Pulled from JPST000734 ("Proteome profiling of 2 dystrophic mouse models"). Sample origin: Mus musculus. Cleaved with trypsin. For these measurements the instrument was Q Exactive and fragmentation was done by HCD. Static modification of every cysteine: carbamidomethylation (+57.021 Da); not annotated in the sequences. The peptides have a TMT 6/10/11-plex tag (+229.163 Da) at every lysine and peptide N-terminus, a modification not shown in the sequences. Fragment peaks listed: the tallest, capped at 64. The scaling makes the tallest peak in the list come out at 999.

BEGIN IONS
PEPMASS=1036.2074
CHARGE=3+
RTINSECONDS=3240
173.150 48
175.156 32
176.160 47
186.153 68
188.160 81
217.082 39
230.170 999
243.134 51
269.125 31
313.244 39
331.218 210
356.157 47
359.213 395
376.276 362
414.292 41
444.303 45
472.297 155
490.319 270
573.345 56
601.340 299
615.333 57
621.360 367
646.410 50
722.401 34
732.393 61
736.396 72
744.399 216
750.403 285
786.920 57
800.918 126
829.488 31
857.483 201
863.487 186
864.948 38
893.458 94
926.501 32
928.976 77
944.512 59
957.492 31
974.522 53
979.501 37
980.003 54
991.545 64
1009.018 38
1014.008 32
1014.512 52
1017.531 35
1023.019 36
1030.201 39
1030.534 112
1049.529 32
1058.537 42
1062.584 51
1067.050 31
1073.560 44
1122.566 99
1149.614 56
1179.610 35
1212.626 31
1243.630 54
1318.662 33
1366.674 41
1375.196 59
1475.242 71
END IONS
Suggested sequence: ELEE(me)ISERLEEAGGATSAQIEMNK, probability 0.90
Formula: C125[13C]8H222N32[15N]2O48S; Monoisotopic mass: 3105.5906 Da; Precursor error: +3.2 ppm; Cleavages seen: 21 of 23; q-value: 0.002
Peaks accounted for: 376.276 is y1, 490.319 is y2, 621.360 is y3, 750.403 is y4, 863.487 is y5, 991.545 is y6, 1062.584 is y7, 1149.614 is y8, 1017.531 is y17(2+), 359.213 is b1, 472.297 is b2, 601.340 is b3, 744.399 is b4, 857.483 is b5, 944.512 is b6, 1073.560 is b7, 615.333 is b8(2+), 736.396 is b10(2+), 800.918 is b11(2+), 864.948 is b13(2+), 893.458 is b14(2+), 928.976 is b15(2+), 979.501 is b16(2+), 1023.019 is b17(2+), 1058.537 is b18(2+), 1122.566 is b19(2+), 1243.630 is b21(2+), 732.393 is y4-H2O, 974.522 is y6-NH3, 1009.018 is y17-NH3(2+), 926.501 is b6-H2O, 1212.626 is b8-NH3, 1014.008 is b17-H2O(2+), 1014.512 is b17-NH3(2+), 1049.529 is b18-H2O(2+), 331.218 is a1, 444.303 is a2, 573.345 is a3, 829.488 is a5, 1030.201 is p-H2O(3+), 1030.534 is p-NH3(3+), 217.082 is internal SE, 243.134 is internal LE, 230.170 is intact tag, 980.003 is b16(2+) isotope